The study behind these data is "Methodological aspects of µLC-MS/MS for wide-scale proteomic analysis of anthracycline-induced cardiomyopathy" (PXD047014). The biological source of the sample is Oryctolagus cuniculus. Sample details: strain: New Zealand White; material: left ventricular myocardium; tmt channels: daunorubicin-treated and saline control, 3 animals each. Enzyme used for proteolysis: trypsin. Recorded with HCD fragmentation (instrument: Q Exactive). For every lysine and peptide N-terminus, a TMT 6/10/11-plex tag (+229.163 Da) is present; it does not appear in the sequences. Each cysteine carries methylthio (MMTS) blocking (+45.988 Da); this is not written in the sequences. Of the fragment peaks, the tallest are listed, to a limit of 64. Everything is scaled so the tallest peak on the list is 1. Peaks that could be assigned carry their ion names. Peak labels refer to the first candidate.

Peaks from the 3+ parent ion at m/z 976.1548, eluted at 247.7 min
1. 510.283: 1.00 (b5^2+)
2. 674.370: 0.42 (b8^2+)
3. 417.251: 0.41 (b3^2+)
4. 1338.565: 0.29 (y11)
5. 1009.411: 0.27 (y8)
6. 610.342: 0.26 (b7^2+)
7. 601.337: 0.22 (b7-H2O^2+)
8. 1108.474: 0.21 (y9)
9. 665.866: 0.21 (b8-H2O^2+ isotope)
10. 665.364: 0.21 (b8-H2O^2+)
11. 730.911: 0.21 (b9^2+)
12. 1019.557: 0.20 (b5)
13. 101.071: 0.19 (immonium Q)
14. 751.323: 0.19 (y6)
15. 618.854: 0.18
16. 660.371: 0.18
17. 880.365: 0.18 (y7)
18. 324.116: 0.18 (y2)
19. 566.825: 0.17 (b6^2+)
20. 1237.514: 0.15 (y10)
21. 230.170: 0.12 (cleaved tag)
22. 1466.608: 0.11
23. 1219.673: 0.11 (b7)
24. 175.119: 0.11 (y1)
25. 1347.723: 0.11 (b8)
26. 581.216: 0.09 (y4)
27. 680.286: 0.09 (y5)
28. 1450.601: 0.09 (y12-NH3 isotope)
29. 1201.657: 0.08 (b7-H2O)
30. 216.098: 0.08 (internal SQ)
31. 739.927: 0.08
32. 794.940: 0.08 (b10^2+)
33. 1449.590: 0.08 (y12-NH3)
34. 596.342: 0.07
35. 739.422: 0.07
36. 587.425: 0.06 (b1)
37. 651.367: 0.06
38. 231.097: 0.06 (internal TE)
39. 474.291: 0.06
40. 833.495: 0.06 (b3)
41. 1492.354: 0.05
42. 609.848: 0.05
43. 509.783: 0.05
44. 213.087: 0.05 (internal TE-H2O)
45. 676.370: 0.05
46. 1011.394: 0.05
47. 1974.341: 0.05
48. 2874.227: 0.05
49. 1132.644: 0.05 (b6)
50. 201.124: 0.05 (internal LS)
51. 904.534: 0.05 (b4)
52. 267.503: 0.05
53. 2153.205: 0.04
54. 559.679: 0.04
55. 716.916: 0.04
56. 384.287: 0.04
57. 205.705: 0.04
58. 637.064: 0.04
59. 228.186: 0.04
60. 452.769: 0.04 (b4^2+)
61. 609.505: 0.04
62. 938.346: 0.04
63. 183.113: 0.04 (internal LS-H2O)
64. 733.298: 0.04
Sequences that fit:
* KMDADLSQLQTEVEEAVQECR	confident
Modified residues: only the fixed ones; Elemental formula: C115[13C]8H206N30[15N]2O43S3; Calculated monoisotopic mass: 2925.4288 Da; Mass error: +4.7 ppm; Matched intensity: 80%; Bonds covered: 18 of 20; Protein match: Myosin-7 (MYH7, G1TW48); Protein positions: 1729-1749; Taxon: Oryctolagus cuniculus; Neutral mass: 2925.443 Da; Residues whose order the peaks leave open: M2-D3, Q18-E19